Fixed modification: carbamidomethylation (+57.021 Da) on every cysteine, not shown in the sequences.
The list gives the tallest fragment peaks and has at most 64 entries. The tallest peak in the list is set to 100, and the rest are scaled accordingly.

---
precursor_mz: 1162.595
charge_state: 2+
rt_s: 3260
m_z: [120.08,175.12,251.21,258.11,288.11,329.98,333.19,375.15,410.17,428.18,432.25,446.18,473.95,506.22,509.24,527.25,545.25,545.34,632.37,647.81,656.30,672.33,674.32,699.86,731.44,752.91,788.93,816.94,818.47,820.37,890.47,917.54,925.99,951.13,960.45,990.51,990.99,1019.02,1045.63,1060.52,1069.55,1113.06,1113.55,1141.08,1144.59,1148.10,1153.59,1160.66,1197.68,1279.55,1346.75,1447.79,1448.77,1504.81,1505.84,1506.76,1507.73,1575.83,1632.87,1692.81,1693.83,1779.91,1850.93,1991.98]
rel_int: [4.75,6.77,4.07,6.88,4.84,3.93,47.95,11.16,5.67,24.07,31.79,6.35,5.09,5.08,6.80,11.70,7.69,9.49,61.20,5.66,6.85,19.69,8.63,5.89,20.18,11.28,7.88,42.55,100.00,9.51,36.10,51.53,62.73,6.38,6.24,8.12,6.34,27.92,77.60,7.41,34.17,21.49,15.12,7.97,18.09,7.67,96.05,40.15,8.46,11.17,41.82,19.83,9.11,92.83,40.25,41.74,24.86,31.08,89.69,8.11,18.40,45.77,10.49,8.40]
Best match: VSTGEAFGAGTWDKVSVSIVGTR
Assignment confidence: near certain
Modifications: none
Monoisotopic mass: 2323.1808 Da
Backbone bonds with an ion: 21 of 22
Protein: Polyunsaturated fatty acid lipoxygenase ALOX15B (ALOX15B, O15296)
Precursor neutral mass: 2323.175 Da
Stretches of unproven order: G21-T22
Annotation: [(120.08, "F immonium"), (175.12, "y1"), (258.11, "internal-GEA"), (333.19, "y3"), (375.15, "internal-STGE"), (432.25, "y4"), (527.25, "b6-H2O"), (545.25, "b6"), (545.34, "y5"), (632.37, "y6"), (674.32, "b7-H2O"), (731.44, "y7"), (752.91, "y14 2+"), (816.94, "y16 2+"), (818.47, "y8"), (820.37, "b9"), (890.47, "y17 2+"), (917.54, "y9"), (925.99, "y18 2+"), (960.45, "b11-H2O"), (990.51, "y19 2+"), (1019.02, "y20 2+"), (1045.63, "y10"), (1060.52, "y21-H2O 2+"), (1069.55, "y21 2+"), (1113.06, "y22 2+"), (1153.59, "p-H2O 2+"), (1160.66, "y11"), (1279.55, "b13"), (1346.75, "y12"), (1447.79, "y13"), (1504.81, "y14"), (1575.83, "y15"), (1632.87, "y16"), (1692.81, "b17"), (1779.91, "y17"), (1991.98, "b20")]

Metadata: Sampled organism(s): Homo sapiens. Protease: trypsin. These are HCD spectra.